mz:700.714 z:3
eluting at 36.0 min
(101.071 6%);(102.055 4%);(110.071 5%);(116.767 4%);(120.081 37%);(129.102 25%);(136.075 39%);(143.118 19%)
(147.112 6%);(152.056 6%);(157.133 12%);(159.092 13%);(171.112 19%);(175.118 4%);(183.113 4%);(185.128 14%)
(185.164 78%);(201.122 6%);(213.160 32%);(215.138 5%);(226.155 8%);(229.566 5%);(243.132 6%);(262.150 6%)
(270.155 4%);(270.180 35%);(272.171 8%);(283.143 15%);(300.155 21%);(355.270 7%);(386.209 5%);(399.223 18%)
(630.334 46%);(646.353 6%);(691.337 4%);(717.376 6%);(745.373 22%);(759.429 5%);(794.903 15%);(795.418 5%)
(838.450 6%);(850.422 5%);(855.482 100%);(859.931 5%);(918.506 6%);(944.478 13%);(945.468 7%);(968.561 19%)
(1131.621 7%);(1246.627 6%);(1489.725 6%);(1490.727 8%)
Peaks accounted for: y_1 +R (175.118) | y_2 +P (272.171) | y_3 +N (386.209) | y_5 +PF (630.334) | y_7 +PK (855.482) | y_8 +L (968.561) | y_9 +Y (1131.621) | y_13 (1489.725) | y_13(2+) (745.373) | y_14(2+) +V (794.903) | y_17(2+) +GLE (944.478) | b_2 +IV (213.160) | b_3 +G (270.180) | y_7-NH3 (838.450) | y_15-H2O(2+) (850.422) | a_2 (185.164) | GL-CO internal (143.118) | GL internal (171.112) | LE-CO internal (215.138) | PK internal (226.155) | LE internal (243.132) | GLE internal (300.155) | VGLE internal (399.223) | imm(E) (102.055) | imm(F) (120.081) | imm(Y) (136.075) | y_13 iso1 (1490.727)
Matches:
1. IVGLEVGADDYLPKPFNPR [90%]
Molecular formula: C97H150N24O28; Calculated monoisotopic mass: 2099.1051 Da; Explained intensity: 75%; Backbone bonds with an ion: 11 of 18; Protein match: DNA-binding dual transcriptional regulator OmpR (VC_2714, Q9KNL8); Protein positions: 92-110; Organism: Vibrio cholerae; Neutral mass: 2099.120 Da

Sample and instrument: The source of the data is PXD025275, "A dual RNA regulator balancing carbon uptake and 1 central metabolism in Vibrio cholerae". The material is from Vibrio cholerae O1 biovar El Tor str. N16961. Conditions of this sample: material: cell lysate immunoprecipitate; genotype: wild type with SPA-tagged vcdP over-expression plasmid; treatment: anti-FLAG pull-down; medium: LB; time: mid-log phase. Protein digestion was performed with trypsin. These are HCD spectra acquired on Q Exactive Plus.